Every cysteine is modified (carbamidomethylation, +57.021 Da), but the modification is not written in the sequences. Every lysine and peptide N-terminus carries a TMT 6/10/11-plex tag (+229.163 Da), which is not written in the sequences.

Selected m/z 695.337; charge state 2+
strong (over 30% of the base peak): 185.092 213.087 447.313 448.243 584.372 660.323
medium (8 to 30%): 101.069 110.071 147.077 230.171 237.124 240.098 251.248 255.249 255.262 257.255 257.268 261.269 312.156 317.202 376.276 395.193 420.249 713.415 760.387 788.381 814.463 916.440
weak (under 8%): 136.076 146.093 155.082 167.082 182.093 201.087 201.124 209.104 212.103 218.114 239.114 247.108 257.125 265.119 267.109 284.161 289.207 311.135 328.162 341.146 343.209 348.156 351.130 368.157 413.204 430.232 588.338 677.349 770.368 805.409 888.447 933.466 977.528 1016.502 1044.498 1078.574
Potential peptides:
- SMPDQQQQAQ 99%
Elemental formula: C53[13C]4H93N16[15N]O21S
Intensity explained: 31%
Bonds covered: 8 of 9
Protein: Large ribosomal subunit protein eL30 (A0A3Q2EK31)
Observed mass: 1388.659 Da
Order not fixed by the main ion series: P3-D4
Peak labels:
- 147.077: y1 +Q
- 218.114: y2 +A
- 317.202: b1 +S
- 448.243: b2 +M
- 660.323: b4 +PD
- 788.381: b5 +Q
- 916.440: b6 +Q
- 1044.498: b7 +Q
- 201.087: y2-NH3
- 328.162: y3-H2O
- 430.232: b2-H2O
- 770.368: b5-H2O
- 289.207: a1
- 420.249: a2
- 760.387: a5
- 888.447: a6
- 1016.502: a7
- 341.146: int. PDQ
- 230.171: intact tag

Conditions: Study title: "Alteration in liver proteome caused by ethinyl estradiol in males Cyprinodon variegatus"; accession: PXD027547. Sample species: Cyprinodon variegatus. Sample details: run type: fraction series; material: liver; sex: male; TMT mix: 5 ethinyl estradiol 100 ng/L pools and 5 solvent control (DMSO) pools; time: 7 days exposure. The enzyme used for digestion was trypsin. The instrument used was LTQ Orbitrap Elite.